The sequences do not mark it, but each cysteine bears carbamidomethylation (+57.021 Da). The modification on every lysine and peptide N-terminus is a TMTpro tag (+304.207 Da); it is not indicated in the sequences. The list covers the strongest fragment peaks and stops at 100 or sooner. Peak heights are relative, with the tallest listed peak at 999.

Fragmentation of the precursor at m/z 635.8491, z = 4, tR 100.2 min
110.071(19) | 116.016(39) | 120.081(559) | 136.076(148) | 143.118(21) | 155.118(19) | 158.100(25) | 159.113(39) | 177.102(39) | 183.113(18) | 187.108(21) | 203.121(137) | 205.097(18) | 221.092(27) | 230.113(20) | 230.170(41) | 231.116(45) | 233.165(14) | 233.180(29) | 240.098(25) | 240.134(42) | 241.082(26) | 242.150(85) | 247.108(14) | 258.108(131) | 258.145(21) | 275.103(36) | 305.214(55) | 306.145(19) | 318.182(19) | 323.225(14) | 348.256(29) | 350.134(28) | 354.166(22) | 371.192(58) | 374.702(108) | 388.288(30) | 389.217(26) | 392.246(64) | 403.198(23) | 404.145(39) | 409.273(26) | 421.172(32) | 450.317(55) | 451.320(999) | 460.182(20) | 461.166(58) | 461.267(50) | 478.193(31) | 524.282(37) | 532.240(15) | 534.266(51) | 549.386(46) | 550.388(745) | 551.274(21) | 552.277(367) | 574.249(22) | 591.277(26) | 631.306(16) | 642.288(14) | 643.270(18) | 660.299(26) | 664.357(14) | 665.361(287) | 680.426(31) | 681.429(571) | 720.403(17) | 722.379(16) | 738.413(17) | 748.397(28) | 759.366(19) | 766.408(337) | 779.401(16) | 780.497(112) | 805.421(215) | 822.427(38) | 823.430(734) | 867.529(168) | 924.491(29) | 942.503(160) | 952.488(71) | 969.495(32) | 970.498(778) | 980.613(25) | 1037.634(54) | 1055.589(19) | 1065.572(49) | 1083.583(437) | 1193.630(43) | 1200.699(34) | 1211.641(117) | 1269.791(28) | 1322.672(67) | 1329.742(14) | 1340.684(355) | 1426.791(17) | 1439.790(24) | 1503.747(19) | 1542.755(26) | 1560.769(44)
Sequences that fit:
1. SCLTGFLQEYGLSVMVK [99%]
Precursor error: -0.1 ppm
Share of listed intensity explained: 88%
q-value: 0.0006
Peak labels:
m/z 120.081: immonium F
m/z 136.076: immonium Y
m/z 159.113: internal SV-CO
m/z 177.102: internal GF-CO
m/z 187.108: internal SV
m/z 203.121: internal VM-CO
m/z 205.097: internal GF
m/z 221.092: internal YG
m/z 230.113: internal QE-CO
m/z 231.116: internal VM
m/z 240.098: internal QE-H2O
m/z 240.134: internal GLS-H2O
m/z 242.150: internal LQ
m/z 258.108: internal QE
m/z 258.145: internal GLS
m/z 305.214: cleaved tag
m/z 306.145: internal TGF
m/z 318.182: internal GFL
m/z 350.134: internal EYG
m/z 371.192: internal LQE
m/z 389.217: internal FLQ
m/z 392.246: b1
m/z 421.172: internal QEY
m/z 451.320: y1
m/z 478.193: internal QEYG
m/z 524.282: a2
m/z 534.266: b2-H2O
m/z 550.388: y2
m/z 552.277: b2
m/z 665.361: b3
m/z 681.429: y3
m/z 720.403: y10-H2O++
m/z 738.413: a4
m/z 748.397: b4-H2O
m/z 766.408: b4
m/z 780.497: y4
m/z 805.421: b5-H2O
m/z 823.430: b5
m/z 867.529: y5
m/z 942.503: a6
m/z 952.488: b6-H2O
m/z 970.498: b6
m/z 980.613: y6
m/z 1037.634: y7
m/z 1055.589: a7
m/z 1065.572: b7-H2O
m/z 1083.583: b7
m/z 1193.630: b8-H2O
m/z 1200.699: y8
m/z 1211.641: b8
m/z 1322.672: b9-H2O
m/z 1329.742: y9
m/z 1340.684: b9
m/z 1439.790: y10-H2O
m/z 1503.747: b10
m/z 1542.755: b11-H2O
m/z 1560.769: b11

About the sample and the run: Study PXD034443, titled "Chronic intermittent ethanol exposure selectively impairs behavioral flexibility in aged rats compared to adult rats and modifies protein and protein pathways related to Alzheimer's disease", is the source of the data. organism=Rattus norvegicus. Recorded for this sample: material: hippocampus; time: aged (70 weeks old at start); tmt mix: ethanol gavage and water gavage rats; fraction: 19. The proteins underwent trypsin digestion. For these measurements the instrument was Q Exactive HF.